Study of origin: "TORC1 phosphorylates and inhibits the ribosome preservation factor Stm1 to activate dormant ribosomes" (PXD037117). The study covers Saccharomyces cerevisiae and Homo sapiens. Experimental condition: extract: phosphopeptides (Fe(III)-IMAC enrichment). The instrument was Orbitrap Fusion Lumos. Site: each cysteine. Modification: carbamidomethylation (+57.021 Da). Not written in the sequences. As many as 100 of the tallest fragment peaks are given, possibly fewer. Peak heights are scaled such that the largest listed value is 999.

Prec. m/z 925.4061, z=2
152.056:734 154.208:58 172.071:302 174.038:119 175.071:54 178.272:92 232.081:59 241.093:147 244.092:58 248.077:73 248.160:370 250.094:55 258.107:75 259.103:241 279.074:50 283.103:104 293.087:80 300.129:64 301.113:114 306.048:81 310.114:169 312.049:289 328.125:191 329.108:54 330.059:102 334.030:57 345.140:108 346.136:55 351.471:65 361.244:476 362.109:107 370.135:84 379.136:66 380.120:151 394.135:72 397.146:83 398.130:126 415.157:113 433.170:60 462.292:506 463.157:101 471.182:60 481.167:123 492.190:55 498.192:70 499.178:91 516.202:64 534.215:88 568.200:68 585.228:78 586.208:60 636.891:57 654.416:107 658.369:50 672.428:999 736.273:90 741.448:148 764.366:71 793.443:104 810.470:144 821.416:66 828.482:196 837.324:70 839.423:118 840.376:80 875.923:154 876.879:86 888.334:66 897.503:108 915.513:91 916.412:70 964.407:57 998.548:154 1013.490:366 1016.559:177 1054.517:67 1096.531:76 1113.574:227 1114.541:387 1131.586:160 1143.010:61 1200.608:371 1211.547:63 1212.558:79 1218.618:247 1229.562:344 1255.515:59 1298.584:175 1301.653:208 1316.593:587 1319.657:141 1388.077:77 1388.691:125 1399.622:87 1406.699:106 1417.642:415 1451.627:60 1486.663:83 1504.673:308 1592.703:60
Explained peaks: {"b2": 172.071, "int. SS": 175.071, "b3-H2O": 241.093, "y2": 248.160, "b3": 259.103, "b4-H2O": 328.125, "b4-NH3": 329.108, "b4": 346.136, "y3": 361.244, "b5-H2O": 415.157, "b5": 433.170, "y4": 462.292, "b6-H2O": 516.202, "b6": 534.215, "y6-H2O": 654.416, "y6": 672.428, "b8": 736.273, "y7-H3PO4": 741.448, "y7-H2O": 821.416, "y8-H3PO4": 828.482, "b9": 837.324, "y7": 839.423, "y9-H3PO4": 915.513, "y9": 1013.490, "y10-H3PO4": 1016.559, "y10-H2O": 1096.531, "y10": 1114.541, "y11-H3PO4": 1131.586, "y11-H2O": 1211.547, "y11-H2O+i": 1212.558, "y12-H3PO4": 1218.618, "y11": 1229.562, "y12-H2O": 1298.584, "y12": 1316.593, "y13-H3PO4": 1319.657, "y13-H2O": 1399.622, "y14-H3PO4": 1406.699, "y13": 1417.642, "y14-H2O": 1486.663, "y14": 1504.673}
Peptide: GNSSSTSDTSSS(+79.97)PLTLTK (almost certain, 99%)
Modifications: phosphorylation on S12
Monoisotopic mass: 1848.7990 Da
Precursor mass error: -0.7 ppm
Share of listed intensity explained: 56%
Backbone bonds with an ion: 13 of 17